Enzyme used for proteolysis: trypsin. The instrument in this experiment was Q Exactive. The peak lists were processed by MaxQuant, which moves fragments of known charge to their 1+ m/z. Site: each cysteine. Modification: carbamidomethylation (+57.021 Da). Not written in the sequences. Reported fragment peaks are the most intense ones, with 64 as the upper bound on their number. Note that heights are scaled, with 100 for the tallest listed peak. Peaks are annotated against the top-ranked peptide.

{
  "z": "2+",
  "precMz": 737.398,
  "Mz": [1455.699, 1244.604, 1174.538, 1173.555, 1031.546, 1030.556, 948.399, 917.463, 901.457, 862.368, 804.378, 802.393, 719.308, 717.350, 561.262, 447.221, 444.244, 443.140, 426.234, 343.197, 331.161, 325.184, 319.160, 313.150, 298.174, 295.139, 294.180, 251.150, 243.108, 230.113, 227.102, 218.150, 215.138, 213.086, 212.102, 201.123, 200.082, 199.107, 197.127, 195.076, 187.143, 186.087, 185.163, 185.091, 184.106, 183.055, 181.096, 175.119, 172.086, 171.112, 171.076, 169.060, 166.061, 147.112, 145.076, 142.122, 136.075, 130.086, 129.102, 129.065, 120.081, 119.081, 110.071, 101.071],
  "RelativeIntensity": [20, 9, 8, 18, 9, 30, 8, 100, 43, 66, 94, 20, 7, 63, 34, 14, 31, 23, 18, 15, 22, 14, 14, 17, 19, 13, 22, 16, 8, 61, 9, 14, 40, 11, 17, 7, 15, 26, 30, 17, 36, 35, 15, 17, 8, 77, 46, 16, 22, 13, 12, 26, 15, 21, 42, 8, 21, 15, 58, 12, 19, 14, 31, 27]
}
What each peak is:
917.463,y9
804.378,y8
717.350,y7
129.102,y1-H2O
215.138,b2
187.143,a2
561.262,y5
444.244,b4
1030.556,y10
197.127,b2-H2O
101.071,immonium Q
331.161,internal-TTQ
147.112,y1
298.174,b3-H2O
426.234,b4-H2O
313.150,internal-TTQ-H2O
343.197,internal-TQI
130.086,y1-NH3
447.221,y4
319.160,y3
325.184,internal-TQI-H2O
Suggested sequence: ITTQILSGVNQGDK
P(correct): 99%
Calculated monoisotopic mass: 1472.7835 Da
Order taken from the database: I1-T2, T3-Q4, G8-V9, G12-D13